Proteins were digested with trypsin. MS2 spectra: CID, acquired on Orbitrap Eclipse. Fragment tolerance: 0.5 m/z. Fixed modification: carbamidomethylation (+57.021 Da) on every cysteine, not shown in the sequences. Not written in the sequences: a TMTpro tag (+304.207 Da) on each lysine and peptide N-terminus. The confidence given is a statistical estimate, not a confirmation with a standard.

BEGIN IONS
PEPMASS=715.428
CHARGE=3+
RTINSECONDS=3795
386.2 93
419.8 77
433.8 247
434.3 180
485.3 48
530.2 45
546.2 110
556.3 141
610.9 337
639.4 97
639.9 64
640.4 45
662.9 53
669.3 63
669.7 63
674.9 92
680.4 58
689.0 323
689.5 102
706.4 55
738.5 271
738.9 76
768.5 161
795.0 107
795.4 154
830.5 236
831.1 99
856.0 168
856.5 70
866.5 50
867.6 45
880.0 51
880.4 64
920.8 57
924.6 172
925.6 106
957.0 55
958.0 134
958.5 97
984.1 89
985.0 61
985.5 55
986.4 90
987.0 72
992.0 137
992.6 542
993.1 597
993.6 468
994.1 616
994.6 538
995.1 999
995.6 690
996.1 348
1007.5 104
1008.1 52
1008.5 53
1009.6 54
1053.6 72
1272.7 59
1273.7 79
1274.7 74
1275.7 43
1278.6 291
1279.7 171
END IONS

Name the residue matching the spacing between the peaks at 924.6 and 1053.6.
That is a gap of 129.0, so it matches glutamate (E) (residue mass 129.0).

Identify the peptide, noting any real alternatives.
EKPQEGVVLAVGPGR (0.99)

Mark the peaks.
386.2 y4 | 485.3 y5 | 556.3 y6 | 669.3 y7 | 768.5 y8 | 924.6 y10 | 1053.6 y11 | 1278.6 y13 | 856.0 y14^2 | 866.5 b2 | 433.8 b2^2 | 546.2 b4^2 | 610.9 b5^2 | 639.4 b6^2 | 689.0 b7^2 | 738.5 b8^2 | 795.4 b9^2 | 830.5 b10^2 | 880.0 b11^2 | 957.0 b13^2 | 985.5 b14^2 | 434.3 b1 or y9^2 | 925.6 y10 M+1 | 1279.7 y13 M+1

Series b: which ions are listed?
b2, b4, b5, b6, b7, b8, b9, b10, b11, b13 and b14.

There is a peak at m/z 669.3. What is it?
m/z: 669.3 | Ion: y7 | Description: the last 7 residues (LAVGPGR), charge 1+